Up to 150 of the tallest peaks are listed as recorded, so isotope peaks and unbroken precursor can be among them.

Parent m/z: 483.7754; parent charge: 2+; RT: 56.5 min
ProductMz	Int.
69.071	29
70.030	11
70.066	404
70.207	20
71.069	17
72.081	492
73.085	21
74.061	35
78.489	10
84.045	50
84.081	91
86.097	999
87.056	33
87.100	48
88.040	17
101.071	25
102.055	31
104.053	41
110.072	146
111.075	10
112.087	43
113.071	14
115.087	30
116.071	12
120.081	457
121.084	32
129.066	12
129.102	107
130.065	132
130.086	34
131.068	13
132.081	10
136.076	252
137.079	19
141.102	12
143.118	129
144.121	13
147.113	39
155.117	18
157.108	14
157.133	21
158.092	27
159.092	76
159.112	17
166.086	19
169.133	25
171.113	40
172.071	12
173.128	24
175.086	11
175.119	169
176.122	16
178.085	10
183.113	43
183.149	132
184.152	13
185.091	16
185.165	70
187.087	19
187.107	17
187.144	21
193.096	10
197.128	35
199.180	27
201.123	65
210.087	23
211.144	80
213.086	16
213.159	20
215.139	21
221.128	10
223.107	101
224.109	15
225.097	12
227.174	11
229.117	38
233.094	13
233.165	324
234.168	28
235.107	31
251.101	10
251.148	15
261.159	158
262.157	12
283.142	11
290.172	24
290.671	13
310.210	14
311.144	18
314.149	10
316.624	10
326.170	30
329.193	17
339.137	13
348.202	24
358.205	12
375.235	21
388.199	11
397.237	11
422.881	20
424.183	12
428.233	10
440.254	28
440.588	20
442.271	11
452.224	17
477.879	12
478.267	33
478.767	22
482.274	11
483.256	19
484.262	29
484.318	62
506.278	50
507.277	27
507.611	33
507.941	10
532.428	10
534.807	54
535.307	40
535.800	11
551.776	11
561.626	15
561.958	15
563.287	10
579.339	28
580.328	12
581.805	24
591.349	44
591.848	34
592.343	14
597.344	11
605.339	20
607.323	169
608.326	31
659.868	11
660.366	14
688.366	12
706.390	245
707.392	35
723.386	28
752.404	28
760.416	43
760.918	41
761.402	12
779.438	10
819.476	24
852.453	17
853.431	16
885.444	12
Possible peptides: {"FLVTMLSR": "very strong"}
Molecular formula: C44H75N11O11S
Mass error: -0.6 ppm
Matched intensity: 50%
Backbone bonds with an ion: 6 of 7
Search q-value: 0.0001
Measured neutral mass: 965.536 Da
Residues whose order the peaks leave open: L6-S7
Assigned peaks: 72.081 imm(V), 73.085 imm(V) 13C, 74.061 imm(T), 86.097 imm(L/I), 87.100 imm(L/I) 13C, 104.053 imm(M), 112.087 imm(R-NH3), 120.081 imm(F), 121.084 imm(F) 13C, 157.108 y1-H2O, 158.092 y1-NH3, 173.128 internal-VT-CO, 175.119 y1, 176.122 y1 13C, 183.113 internal-VT-H2O, 185.165 internal-LV-CO, 201.123 internal-VT, 213.159 internal-LV, 233.094 internal-TM, 233.165 a2, 234.168 a2 13C, 261.159 b2, 358.205 y3-NH3, 375.235 y3, 506.278 y4, 507.277 y4 13C, 607.323 y5, 608.326 y5 13C, 706.390 y6, 707.392 y6 13C, 819.476 y7

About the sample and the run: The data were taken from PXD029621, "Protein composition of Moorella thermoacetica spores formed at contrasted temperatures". Sampled organism(s): Moorella thermoacetica ATCC 39073. Experimental condition: strain: ATCC 39073; material: spores; treatment: sporulation at 55 °C; medium: meat liver agar; extract: total spore protein extract. The protease here was trypsin. Acquisition: HCD on Exactive Plus.